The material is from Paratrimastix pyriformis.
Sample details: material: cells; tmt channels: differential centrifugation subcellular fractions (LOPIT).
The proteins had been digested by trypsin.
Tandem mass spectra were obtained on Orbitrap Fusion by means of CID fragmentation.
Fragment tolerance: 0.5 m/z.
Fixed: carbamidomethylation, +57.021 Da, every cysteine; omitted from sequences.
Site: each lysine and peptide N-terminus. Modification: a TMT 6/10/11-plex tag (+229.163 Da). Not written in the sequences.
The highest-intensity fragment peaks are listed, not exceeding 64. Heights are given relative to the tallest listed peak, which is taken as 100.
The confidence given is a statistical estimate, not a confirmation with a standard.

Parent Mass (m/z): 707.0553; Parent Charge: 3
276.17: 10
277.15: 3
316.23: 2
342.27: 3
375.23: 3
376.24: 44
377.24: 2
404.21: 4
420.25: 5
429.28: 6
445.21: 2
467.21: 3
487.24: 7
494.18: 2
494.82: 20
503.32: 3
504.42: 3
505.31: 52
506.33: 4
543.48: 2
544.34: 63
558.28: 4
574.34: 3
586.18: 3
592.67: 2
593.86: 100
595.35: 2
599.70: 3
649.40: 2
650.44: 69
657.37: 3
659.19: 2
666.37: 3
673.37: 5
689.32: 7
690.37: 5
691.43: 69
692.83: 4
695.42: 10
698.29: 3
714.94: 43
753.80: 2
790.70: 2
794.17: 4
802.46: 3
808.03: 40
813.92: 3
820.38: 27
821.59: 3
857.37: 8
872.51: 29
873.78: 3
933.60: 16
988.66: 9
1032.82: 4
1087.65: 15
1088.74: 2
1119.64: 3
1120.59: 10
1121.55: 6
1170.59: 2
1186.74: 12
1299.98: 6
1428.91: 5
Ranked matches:
1. QEPTTAMVVIEWEK, 0.99
Modified residues: only the fixed ones; Theoretical neutral mass: 2118.1437 Da; Error: +0.2 ppm; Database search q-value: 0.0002; Protein's organism: Paratrimastix pyriformis; Measured neutral mass: 2118.144 Da
Annotated peaks:
276.17: 10 = ?
277.15: 3 = ?
316.23: 2 = ?
342.27: 3 = ?
375.23: 3 = ?
376.24: 44 = y1
377.24: 2 = y1 13C
404.21: 4 = ?
420.25: 5 = ?
429.28: 6 = ?
445.21: 2 = ?
467.21: 3 = ?
487.24: 7 = ?
494.18: 2 = ?
494.82: 20 = b7++
503.32: 3 = ?
504.42: 3 = ?
505.31: 52 = y2
506.33: 4 = y2 13C
543.48: 2 = ?
544.34: 63 = b8++
558.28: 4 = ?
574.34: 3 = ?
586.18: 3 = ?
592.67: 2 = ?
593.86: 100 = b9++
595.35: 2 = ?
599.70: 3 = ?
649.40: 2 = ?
650.44: 69 = b10++
657.37: 3 = ?
659.19: 2 = ?
666.37: 3 = ?
673.37: 5 = y3-H2O
689.32: 7 = ?
690.37: 5 = ?
691.43: 69 = y3
692.83: 4 = ?
695.42: 10 = ?
698.29: 3 = ?
714.94: 43 = b11++
753.80: 2 = ?
790.70: 2 = ?
794.17: 4 = ?
802.46: 3 = y4-H2O
808.03: 40 = b12++
813.92: 3 = ?
820.38: 27 = y4
821.59: 3 = ?
857.37: 8 = b6
872.51: 29 = b13++ or y13-H2O++
873.78: 3 = ?
933.60: 16 = y5
988.66: 9 = b7
1032.82: 4 = y6
1087.65: 15 = b8
1088.74: 2 = b8 13C
1119.64: 3 = ?
1120.59: 10 = ?
1121.55: 6 = ?
1170.59: 2 = ?
1186.74: 12 = b9
1299.98: 6 = ?
1428.91: 5 = b11